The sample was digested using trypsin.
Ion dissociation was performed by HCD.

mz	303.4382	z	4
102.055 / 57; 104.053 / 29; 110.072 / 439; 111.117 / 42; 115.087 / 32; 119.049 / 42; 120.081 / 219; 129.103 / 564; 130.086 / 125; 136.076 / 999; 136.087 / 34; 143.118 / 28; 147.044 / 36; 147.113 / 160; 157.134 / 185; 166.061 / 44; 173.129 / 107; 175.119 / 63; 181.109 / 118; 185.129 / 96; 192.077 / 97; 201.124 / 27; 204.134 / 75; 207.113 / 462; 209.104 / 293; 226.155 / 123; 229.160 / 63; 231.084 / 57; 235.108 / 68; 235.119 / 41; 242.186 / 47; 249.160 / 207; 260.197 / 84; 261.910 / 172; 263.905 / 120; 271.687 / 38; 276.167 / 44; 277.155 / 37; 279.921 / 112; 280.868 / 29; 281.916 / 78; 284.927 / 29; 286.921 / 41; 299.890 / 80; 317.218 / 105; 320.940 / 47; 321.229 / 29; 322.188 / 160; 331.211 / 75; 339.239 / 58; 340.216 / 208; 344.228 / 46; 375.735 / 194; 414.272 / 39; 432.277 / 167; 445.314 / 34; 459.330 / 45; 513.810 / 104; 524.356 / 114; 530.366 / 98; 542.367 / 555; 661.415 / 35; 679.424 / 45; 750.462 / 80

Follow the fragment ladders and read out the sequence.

Precursor neutral mass is 1209.724 Da (m/z 303.4382, charge state 4+).

y series, read from the C-terminus, starting from water plus a proton (19.018):
y1 147.113: +128.095 = K
y2 204.134: +57.021 = G
y3 317.218: +113.084 = L/I
y4 445.314: +128.096 = K
y5 542.367: +97.053 = P
y6 679.424: +137.057 = H
y7 750.462: +71.038 = A
From the last y ion to the whole peptide (MH+): 460.27 = a gap of unknown composition

The steps fix <gap 460.27>AHPKLGK, where a mass stands for residues that they leave open. L = Leu or Ile.

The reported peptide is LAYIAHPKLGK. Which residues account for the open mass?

460.27: LAYI, 460.269 by calculation
The peptide's calculated mass is 1209.723 Da.

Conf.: 0.99
Marked peaks: 110.07 is immonium H, 129.10 is y1-H2O, 130.09 is y1-NH3, 136.08 is immonium Y, 147.11 is y1, 157.13 is a2, 181.11 is int(AH-CO), 185.13 is b2, 204.13 is y2, 207.11 is int(AY-CO), 209.10 is int(AH), 226.16 is int(PK), 235.11 is int(AY), 235.12 is int(HP), 242.19 is int(KL), 249.16 is int(YI-CO), 271.69 is y5++, 277.16 is int(YI), 317.22 is y3, 322.19 is int(IAH), 339.24 is int(PKL), 340.22 is y6++, 375.74 is y7++, 432.28 is y8++, 445.31 is y4, 513.81 is y9++, 542.37 is y5, 679.42 is y6, 750.46 is y7